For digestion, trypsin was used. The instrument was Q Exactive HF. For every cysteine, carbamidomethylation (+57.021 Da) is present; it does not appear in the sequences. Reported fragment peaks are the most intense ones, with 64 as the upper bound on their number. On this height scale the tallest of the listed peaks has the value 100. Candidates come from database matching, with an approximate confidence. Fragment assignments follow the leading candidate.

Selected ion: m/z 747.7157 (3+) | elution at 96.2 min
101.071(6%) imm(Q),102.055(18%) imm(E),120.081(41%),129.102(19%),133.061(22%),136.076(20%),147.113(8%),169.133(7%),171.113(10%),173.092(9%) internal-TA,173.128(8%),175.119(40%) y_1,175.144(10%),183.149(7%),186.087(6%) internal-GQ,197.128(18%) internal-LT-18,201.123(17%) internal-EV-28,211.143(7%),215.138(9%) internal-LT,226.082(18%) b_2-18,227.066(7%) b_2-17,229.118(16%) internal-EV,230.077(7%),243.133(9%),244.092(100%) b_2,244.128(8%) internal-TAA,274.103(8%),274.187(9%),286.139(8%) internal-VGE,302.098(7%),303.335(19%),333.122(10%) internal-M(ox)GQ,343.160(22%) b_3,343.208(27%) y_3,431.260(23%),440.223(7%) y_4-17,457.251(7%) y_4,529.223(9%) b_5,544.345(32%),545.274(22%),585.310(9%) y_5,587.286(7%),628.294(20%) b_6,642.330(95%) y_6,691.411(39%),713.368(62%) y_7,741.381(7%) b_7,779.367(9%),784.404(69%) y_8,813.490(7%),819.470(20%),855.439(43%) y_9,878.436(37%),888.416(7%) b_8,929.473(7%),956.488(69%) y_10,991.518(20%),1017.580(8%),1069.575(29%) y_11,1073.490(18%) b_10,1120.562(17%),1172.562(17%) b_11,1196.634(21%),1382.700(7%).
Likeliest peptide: DQVGEVIM(ox)GQVLTAAAGQNPAR [firm, 99%]
Mods: oxidation on M8; Molecular formula: C93H157N29O33S; Calculated mass: 2240.1219 Da; Cleavages seen: 17 of 21; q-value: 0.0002; Measured neutral mass: 2240.125 Da